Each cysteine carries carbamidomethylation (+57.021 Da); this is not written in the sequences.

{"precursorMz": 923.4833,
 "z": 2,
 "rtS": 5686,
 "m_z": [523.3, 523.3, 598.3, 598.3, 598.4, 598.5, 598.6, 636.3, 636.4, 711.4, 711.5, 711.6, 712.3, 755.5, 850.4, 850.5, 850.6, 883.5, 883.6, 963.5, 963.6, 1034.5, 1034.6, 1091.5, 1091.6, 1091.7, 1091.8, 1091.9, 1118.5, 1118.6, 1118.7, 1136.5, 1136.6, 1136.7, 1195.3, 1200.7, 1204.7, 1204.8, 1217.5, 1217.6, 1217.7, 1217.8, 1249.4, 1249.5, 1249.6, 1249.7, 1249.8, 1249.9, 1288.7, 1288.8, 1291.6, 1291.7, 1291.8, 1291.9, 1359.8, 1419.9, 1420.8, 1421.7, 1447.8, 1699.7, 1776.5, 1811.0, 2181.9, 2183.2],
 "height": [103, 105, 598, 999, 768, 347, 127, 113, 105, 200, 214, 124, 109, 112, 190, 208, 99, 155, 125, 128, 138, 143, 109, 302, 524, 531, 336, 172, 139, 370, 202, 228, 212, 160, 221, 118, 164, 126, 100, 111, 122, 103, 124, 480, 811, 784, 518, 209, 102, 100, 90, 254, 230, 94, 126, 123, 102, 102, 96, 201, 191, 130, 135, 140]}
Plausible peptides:
- LEAIQSLGAIDVLCTDK | 90%
Mods: only the fixed ones | Calculated mass: 1844.9554 Da | Error: -1.8 ppm | Explained intensity: 16% | Bond coverage: 10 of 16 | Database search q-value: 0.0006 | Residues whose order the peaks leave open: L1-I4, D11-V12, C14-D16
Assignments: y4+ at 523.3 | y5+ at 636.3 | y7+ at 850.5 | y8+ at 963.6 | y9+ at 1034.5 | y10+ at 1091.7 | y11+ at 1204.7 | y12+ at 1291.7 | y13+ at 1419.9 | b7+ at 755.5 | b9+ at 883.5 | b16+ at 1699.7 | y13+ M+1 at 1420.8

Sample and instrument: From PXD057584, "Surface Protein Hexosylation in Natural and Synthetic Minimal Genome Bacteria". Organisms in this study: Mycoplasmoides genitalium G37 and Mycoplasma mycoides subsp. capri str. GM12. Sample details: strain: JCVI-Syn3A; material: membrane-enriched cell fraction; genotype: synthetic minimal genome; medium: SP4 medium with 3 mg/mL maltose; time: stationary phase; extract: trypsin/Lys-C digest, C18 cleanup. The proteins underwent trypsin digestion. Spectra were acquired on LTQ Orbitrap Velos Pro. Fragment tolerance: 0.5 m/z.